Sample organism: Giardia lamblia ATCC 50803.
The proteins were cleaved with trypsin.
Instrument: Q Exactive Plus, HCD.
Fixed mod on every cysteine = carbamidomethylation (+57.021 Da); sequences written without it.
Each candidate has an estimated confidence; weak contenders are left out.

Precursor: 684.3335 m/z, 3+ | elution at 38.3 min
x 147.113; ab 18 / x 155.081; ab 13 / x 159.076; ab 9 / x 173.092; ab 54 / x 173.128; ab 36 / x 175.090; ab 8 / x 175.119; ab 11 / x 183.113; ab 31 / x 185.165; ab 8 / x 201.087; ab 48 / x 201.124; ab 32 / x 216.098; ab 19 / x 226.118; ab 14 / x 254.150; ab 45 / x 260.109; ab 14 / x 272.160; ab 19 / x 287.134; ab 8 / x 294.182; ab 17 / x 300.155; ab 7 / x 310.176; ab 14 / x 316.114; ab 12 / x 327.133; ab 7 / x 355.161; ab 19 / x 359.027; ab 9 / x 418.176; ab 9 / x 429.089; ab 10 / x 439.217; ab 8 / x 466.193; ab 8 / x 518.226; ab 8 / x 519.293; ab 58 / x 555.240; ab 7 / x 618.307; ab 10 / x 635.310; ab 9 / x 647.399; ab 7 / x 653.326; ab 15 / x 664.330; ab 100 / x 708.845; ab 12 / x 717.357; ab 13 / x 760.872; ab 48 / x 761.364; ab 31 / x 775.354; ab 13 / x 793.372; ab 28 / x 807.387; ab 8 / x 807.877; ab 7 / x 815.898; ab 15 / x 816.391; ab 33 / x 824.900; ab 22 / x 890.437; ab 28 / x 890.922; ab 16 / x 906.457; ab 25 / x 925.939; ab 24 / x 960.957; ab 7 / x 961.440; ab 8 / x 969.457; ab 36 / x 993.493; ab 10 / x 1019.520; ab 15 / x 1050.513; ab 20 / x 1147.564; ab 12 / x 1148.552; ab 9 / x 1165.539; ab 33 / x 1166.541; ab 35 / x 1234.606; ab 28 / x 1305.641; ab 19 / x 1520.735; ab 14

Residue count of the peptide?
It has 18 residues.

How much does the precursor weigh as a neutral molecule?
2049.979 Da, found by subtracting 1.00728 from the m/z and multiplying the difference by 3.

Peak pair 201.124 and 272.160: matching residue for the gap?
The distance between the peaks is 71.036, which fits the residue mass of alanine (A), 71.037.

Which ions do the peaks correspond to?
y(4) 519.293, y(13)++ 760.872, b(3)-H2O 254.150, a(2) 173.128, y(17)++ 969.457, y(14)-NH3++ 816.391, b(2) 201.124, b(2)-H2O 183.113, y(10) 1234.606, y(16)++ 925.939, y(14)++ 824.900, b(3) 272.160, internal QS 216.098, y(11) 1305.641, y(1) 147.113, y(2) 294.182, y(14)-H2O++ 815.898, y(8) 1019.520, y(11)++ 653.326, internal PQ 226.118, y(13) 1520.735, internal MQ 260.109, y(12)++ 717.357, y(12)-NH3++ 708.845, internal SA 159.076, internal SAMQ 418.176, internal SQA 287.134

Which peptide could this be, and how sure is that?
ISAMQSQASQEENKPQFK (very strong)